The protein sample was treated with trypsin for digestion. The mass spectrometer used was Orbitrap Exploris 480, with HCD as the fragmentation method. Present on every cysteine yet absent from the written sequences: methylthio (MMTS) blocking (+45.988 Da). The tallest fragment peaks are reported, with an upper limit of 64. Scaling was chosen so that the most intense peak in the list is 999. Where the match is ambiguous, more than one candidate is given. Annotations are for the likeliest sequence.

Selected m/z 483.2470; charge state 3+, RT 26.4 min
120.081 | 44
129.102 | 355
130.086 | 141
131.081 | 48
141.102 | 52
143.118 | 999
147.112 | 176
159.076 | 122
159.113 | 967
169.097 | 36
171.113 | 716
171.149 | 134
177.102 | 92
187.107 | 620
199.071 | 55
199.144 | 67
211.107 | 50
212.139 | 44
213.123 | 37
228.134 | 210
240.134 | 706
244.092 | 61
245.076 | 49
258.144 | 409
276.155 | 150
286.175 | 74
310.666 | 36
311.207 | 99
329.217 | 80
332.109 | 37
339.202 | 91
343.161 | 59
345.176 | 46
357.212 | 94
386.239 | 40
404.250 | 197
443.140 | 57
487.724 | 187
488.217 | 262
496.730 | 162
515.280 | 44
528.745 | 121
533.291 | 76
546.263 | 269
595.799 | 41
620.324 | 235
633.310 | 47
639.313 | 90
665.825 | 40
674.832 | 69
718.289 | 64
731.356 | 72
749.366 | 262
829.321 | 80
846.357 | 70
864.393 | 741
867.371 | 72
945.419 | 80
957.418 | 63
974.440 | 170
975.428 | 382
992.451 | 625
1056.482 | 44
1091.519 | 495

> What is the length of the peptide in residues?
Peptide length = 13 residues.

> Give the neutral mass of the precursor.
The expression (m/z − 1.00728) × 3 evaluates to 1446.719 Da.

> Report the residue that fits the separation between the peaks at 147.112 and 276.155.
The distance between the peaks is 129.043, which fits the residue mass of glutamate (E), 129.043.

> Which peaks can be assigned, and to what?
143.118 (a2), 159.113 (internal SV-28), 864.393 (y7), 171.113 (b2), 240.134 (b3-18), 992.451 (y8), 187.107 (internal SV), 1091.519 (y9), 258.144 (b3), 975.428 (y8-17), 129.102 (y1-18), 546.263 (y9^2+), 488.217 (y8-17^2+), 749.366 (y6), 620.324 (y5), 228.134 (internal VQ), 404.250 (y3), 487.724 (y8-18^2+), 147.112 (y1), 974.440 (y8-18), 496.730 (y8^2+), 276.155 (y2), 130.086 (y1-17), 171.149 (internal VV-28), 159.076 (internal AS), 357.212 (b4), 339.202 (b4-18), 639.313 (y11^2+), 329.217 (a4), 533.291 (y4), 286.175 (internal SVV), 731.356 (y6-18), 674.832 (y12^2+), 199.144 (internal VV), 244.092 (internal QD), 343.161 (internal VQD), 245.076 (internal DE), 131.081 (internal AS-28), 345.176 (internal SEK), 515.280 (y4-18), 595.799 (y10^2+), 386.239 (y3-18), 665.825 (y12-18^2+), 332.109 (internal DES), 310.666 (y5^2+), 169.097 (internal SV-18)

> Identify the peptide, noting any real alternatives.
VASVVQDESEKEK - firm